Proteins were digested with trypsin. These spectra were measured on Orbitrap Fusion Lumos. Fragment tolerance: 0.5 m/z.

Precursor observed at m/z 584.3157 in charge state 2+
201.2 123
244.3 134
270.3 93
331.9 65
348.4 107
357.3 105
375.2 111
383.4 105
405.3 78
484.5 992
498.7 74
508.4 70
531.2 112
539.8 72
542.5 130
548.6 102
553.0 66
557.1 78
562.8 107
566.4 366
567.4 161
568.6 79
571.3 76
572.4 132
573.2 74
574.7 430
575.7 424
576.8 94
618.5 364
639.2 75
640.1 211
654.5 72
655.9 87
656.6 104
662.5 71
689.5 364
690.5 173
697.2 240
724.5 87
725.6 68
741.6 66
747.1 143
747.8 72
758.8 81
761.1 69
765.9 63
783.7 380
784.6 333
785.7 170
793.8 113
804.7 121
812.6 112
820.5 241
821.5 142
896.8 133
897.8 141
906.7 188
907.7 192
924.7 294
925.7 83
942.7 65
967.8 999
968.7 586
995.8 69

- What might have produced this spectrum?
  1) SIFMFNALPK | almost certain, 99%

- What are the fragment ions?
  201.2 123 b2
244.3 134 y2
270.3 93 ?
331.9 65 ?
348.4 107 b3
357.3 105 y3
375.2 111 ?
383.4 105 ?
405.3 78 ?
484.5 992 y8^2
498.7 74 ?
508.4 70 ?
531.2 112 ?
539.8 72 ?
542.5 130 y5
548.6 102 ?
553.0 66 ?
557.1 78 ?
562.8 107 ?
566.4 366 ?
567.4 161 ?
568.6 79 ?
571.3 76 ?
572.4 132 ?
573.2 74 ?
574.7 430 ?
575.7 424 ?
576.8 94 ?
618.5 364 ?
639.2 75 ?
640.1 211 ?
654.5 72 ?
655.9 87 ?
656.6 104 ?
662.5 71 ?
689.5 364 y6
690.5 173 y6 isotope
697.2 240 ?
724.5 87 ?
725.6 68 ?
741.6 66 ?
747.1 143 ?
747.8 72 ?
758.8 81 ?
761.1 69 ?
765.9 63 ?
783.7 380 ?
784.6 333 ?
785.7 170 ?
793.8 113 ?
804.7 121 ?
812.6 112 ?
820.5 241 y7
821.5 142 y7 isotope
896.8 133 ?
897.8 141 ?
906.7 188 ?
907.7 192 ?
924.7 294 b8
925.7 83 b8 isotope
942.7 65 ?
967.8 999 y8
968.7 586 y8 isotope
995.8 69 ?

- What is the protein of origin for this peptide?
  Integral membrane protein (SELMODRAFT_270181, D8QQD4), residues 251 to 260 (not unique: other genes encoding it, 1).

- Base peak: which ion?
  The identity of the m/z 967.8 peak is y8: the last 8 residues (FMFNALPK), charge 1+.

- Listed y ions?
  y2, y3, y5, y6, y7 and y8.

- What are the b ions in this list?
  b2, b3 and b8.